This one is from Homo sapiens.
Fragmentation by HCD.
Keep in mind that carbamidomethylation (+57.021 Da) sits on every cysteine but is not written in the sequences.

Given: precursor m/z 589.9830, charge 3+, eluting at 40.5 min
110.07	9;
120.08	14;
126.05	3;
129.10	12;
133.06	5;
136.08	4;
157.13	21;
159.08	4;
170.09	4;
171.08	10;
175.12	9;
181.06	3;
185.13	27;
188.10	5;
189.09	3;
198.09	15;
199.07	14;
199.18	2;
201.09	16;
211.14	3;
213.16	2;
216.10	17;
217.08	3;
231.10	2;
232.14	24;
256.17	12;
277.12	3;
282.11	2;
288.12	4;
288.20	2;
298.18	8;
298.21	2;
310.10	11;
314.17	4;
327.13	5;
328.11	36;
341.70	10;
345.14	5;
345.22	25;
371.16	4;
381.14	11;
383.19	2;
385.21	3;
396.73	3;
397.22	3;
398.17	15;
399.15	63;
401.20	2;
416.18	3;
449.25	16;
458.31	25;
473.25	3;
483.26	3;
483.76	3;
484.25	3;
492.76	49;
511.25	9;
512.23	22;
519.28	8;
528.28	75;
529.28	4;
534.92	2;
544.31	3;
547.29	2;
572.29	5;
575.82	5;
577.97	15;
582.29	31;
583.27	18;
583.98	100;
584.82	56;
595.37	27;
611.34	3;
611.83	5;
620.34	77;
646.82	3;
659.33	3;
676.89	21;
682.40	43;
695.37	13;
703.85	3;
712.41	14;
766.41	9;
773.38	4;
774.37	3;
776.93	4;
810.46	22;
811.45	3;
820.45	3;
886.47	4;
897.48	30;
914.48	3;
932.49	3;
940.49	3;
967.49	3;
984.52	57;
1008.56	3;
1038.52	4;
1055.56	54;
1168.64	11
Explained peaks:
y1: 175.12
y2: 232.14
y3: 345.22
y4: 458.31
y5: 595.37
y5^2: 298.18
y6: 682.40
y6^2: 341.70
y7: 810.46
y8: 897.48
y8^2: 449.25
y9: 984.52
y9^2: 492.76
y10: 1055.56
y10^2: 528.28
y11: 1168.64
y11^2: 584.82
y12^2: 620.34
y13^2: 676.89
y14^2: 712.41
y15^2: 776.93
y16^2: 820.45
b2: 216.10
b3: 345.14
b4: 416.18
y7-18^2: 396.73
y7-17^2: 397.22
y9-17: 967.49
y9-18^2: 483.76
y9-17^2: 484.25
y10-17: 1038.52
y10-18^2: 519.28
y11-18^2: 575.82
y12-18^2: 611.34
y12-17^2: 611.83
b2-18: 198.09
b2-17: 199.07
b3-18: 327.13
b3-17: 328.11
b4-18: 398.17
b4-17: 399.15
b5-18: 511.25
b5-17: 512.23
b6-18: 582.29
b6-17: 583.27
b7-18: 695.37
b8-18: 766.41
b13-18^2: 646.82
b14-17^2: 703.85
a2: 188.10
precursor-18^3: 583.98
int(AL-28): 157.13
int(AS): 159.08
int(AL): 185.13
int(SE-28): 189.09
int(EA): 201.09
int(SE): 217.08
int(ALA): 256.17
int(SEA): 288.12
int(LAL): 298.21
int(EAL): 314.17
int(EALA): 385.21
int(SEAL): 401.20
H immonium: 110.07
Proposed sequence: QSEALALASSQSHLLGR [near certain]
Chemical formula: C74H126N24O26 | Theoretical neutral mass: 1766.9275 Da | Mass error: -0.2 ppm | Explained intensity: 88% | Protein match: Ubiquitin carboxyl-terminal hydrolase 38 (USP38, Q8NB14) | Location: 877-893 | Order not shown by the fragments: none